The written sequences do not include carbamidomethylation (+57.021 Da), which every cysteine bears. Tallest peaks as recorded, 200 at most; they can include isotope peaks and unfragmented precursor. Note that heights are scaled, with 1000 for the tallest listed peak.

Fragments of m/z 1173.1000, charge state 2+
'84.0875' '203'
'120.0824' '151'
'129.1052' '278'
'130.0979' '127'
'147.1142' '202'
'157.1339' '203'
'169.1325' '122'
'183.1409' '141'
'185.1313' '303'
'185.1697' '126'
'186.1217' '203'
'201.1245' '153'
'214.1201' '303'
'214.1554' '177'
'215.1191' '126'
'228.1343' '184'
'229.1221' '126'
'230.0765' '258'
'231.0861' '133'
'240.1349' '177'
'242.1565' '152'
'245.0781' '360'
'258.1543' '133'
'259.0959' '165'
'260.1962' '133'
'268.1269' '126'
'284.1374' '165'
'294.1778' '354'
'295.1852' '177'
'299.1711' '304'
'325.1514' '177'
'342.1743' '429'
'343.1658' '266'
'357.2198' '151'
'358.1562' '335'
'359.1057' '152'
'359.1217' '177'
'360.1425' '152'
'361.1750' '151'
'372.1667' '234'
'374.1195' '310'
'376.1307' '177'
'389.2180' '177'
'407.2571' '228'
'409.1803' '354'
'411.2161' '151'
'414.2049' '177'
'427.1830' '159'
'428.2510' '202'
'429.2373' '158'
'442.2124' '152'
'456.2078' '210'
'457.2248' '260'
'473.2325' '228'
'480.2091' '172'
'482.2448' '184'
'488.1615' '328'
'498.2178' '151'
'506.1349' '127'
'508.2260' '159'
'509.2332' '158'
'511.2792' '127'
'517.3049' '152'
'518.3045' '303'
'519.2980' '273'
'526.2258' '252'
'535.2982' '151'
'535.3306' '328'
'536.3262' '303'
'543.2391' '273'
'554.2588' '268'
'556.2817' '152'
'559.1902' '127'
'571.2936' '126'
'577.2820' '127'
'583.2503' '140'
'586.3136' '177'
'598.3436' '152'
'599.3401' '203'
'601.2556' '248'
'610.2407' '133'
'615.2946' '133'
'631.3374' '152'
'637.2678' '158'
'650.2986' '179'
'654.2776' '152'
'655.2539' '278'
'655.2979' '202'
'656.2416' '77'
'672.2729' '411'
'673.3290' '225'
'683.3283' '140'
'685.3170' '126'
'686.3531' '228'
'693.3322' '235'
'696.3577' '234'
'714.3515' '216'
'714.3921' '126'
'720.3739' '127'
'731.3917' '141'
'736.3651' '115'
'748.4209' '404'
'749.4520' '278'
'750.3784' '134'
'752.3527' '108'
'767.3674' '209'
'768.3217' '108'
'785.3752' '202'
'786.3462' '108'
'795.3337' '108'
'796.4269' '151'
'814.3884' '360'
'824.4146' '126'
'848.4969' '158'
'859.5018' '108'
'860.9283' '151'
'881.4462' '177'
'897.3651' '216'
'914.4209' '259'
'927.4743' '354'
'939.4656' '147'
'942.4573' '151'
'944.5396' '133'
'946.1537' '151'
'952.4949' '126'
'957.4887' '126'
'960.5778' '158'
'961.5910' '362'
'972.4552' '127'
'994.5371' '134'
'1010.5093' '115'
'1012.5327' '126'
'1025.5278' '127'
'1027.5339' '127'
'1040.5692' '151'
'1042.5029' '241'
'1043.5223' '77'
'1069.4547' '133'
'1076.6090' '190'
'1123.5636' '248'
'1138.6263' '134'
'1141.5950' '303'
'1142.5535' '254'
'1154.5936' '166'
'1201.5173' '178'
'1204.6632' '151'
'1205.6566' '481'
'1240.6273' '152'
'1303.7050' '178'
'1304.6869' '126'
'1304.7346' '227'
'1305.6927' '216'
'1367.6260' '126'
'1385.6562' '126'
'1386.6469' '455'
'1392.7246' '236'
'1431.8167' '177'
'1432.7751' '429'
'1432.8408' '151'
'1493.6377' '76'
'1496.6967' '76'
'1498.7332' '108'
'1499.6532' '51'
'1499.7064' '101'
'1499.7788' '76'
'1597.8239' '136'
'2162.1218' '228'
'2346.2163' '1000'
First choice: ALNDEELEKVEDLVNVQIFK (confidence 99%)
Molecular formula: C104H169N25O36; Mass error: -13.1 ppm; Matched intensity: 26%; Bond coverage: 16 of 19; Observed mass: 2344.185 Da; Order not fixed by the main ion series: A1-L2, E11-D12, N15-V16
Peak annotations: 120.0824 -> immonium F; 147.1142 -> y1; 157.1339 -> a2; 185.1313 -> b2; 294.1778 -> y2; 299.1711 -> b3; 342.1743 -> internal NVQ; 359.1217 -> internal NDE; 374.1195 -> internal DEE; 389.2180 -> internal QIF; 407.2571 -> y3; 414.2049 -> b4; 488.1615 -> internal NDEE; 518.3045 -> y4-17; 535.3306 -> y4; 543.2391 -> b5; 571.2936 -> b10^2+; 654.2776 -> b6-18; 655.2539 -> b6-17; 672.2729 -> b6; 693.3322 -> b12^2+; 748.4209 -> y6; 767.3674 -> b7-18; 785.3752 -> b7; 897.3651 -> b8-17; 914.4209 -> b8; 960.5778 -> y8; 1042.5029 -> b9; 1123.5636 -> b10-18; 1141.5950 -> b10; 1204.6632 -> y10; 1303.7050 -> y11; 1367.6260 -> b12-18; 1385.6562 -> b12; 1431.8167 -> y12; 1498.7332 -> b13; 1597.8239 -> b14

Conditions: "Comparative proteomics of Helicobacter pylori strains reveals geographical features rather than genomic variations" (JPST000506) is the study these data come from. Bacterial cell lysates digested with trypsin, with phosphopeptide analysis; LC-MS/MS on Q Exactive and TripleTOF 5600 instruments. The sample was digested using trypsin.